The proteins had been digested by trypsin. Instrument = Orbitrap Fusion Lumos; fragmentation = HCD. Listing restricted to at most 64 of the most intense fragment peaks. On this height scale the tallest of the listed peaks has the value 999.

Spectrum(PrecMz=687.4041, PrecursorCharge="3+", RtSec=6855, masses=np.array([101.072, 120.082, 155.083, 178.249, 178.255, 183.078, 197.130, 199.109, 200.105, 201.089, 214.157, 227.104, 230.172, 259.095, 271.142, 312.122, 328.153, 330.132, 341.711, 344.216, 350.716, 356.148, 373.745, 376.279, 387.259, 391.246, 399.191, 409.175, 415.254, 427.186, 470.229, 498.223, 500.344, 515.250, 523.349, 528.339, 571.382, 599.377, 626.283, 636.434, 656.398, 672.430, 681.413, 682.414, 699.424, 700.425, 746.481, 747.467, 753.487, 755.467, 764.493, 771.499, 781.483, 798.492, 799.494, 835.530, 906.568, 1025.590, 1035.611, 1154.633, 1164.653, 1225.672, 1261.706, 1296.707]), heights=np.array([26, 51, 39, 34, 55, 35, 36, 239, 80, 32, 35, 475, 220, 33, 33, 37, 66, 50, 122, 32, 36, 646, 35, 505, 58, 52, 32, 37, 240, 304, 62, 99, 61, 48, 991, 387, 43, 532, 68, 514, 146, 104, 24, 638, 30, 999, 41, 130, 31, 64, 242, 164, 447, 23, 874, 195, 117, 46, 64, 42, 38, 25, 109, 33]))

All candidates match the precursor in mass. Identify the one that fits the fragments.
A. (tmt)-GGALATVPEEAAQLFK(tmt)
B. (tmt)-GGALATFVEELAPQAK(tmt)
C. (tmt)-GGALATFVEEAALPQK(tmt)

A, peptide (tmt)-GGALATVPEEAAQLFK(tmt).

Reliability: confident, 99%
Fragment annotation: 376.279 -> y_1, 523.349 -> y_2, 636.434 -> y_3, 764.493 -> y_4, 835.530 -> y_5, 906.568 -> y_6, 1035.611 -> y_7, 1164.653 -> y_8, 1261.706 -> y_9, 344.216 -> b_2, 415.254 -> b_3, 528.339 -> b_4, 599.377 -> b_5, 700.425 -> b_6, 799.494 -> b_7, 1025.590 -> b_9, 1154.633 -> b_10, 1225.672 -> b_11, 1296.707 -> b_12, 746.481 -> y_4-H2O, 747.467 -> y_4-NH3, 682.414 -> b_6-H2O, 781.483 -> b_7-H2O, 387.259 -> a_3, 500.344 -> a_4, 571.382 -> a_5, 672.430 -> a_6, 771.499 -> a_7, 183.078 -> int EA-H2O, 197.130 -> int VP, 199.109 -> int PE-CO, 200.105 -> int AQ, 201.089 -> int EA, 227.104 -> int PE, 259.095 -> int EE, 271.142 -> int AAQ, 312.122 -> int EEA-H2O, 330.132 -> int EEA, 356.148 -> int PEE, 427.186 -> int PEEA, 498.223 -> int PEEAA, 626.283 -> int PEEAAQ, 101.072 -> Q immonium, 120.082 -> F immonium, 230.172 -> tag ion